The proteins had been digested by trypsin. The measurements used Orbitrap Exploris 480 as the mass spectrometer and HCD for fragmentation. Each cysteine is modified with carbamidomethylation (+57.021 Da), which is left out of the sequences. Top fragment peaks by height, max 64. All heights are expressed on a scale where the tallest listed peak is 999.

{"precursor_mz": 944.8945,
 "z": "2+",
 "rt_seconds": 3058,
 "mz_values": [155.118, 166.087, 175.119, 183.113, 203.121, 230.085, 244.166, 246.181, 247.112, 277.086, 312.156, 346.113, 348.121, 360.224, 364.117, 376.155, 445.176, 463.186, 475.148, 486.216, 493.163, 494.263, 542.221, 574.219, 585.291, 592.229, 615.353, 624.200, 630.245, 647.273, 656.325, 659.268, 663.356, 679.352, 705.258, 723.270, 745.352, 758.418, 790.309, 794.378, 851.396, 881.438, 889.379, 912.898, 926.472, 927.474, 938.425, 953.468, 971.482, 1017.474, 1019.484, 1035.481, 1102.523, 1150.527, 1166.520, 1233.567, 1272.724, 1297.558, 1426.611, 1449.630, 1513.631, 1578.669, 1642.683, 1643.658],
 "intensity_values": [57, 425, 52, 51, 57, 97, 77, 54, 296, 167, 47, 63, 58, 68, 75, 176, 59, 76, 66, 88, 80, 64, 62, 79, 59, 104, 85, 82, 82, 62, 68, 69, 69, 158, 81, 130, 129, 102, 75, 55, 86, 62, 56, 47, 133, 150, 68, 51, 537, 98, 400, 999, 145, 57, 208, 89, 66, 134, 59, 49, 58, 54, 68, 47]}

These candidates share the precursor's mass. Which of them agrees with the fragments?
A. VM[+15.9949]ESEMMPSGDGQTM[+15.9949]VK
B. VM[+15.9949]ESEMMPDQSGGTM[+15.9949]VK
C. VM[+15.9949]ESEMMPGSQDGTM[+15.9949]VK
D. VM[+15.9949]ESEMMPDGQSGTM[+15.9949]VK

VM[+15.9949]ESEMMPSGDGQTM[+15.9949]VK, labeled A. How many b and y ions match? 17 for A, 14 for B, 15 for C and 14 for D.

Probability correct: 99%
Annotated peaks:
ion	m/z
y10+	1035.48
y10-CH4SO+	971.48
b2+	247.11
y11+	1166.52
b3+	376.16
internal-M[+15.9949]E	277.09
y6+	679.35
y11-CH4SO+	1102.52
y12+	1297.56
b6+	723.27
b5+	592.23
y10-H2O+	1017.47
y12-CH4SO+	1233.57
y8+	851.40
b6-H2O+	705.26
internal-M[+15.9949]ESE	493.16
b5-H2O+	574.22
b4+	463.19
internal-M[+15.9949]ES	364.12
b7-CH4SO+	790.31
b6-CH4SO+	659.27
y9+	938.43
y15+	1642.68
y4+	494.26
internal-PSGDGQ	542.22
b4-H2O+	445.18
y13+	1426.61
internal-SEM	348.12
y14+	1513.63
y7+	794.38
y2+	246.18
b2-CH4SO+	183.11
y14-CH4SO+	1449.63
b3-CH4SO+	312.16
prec-CH4SO++	912.90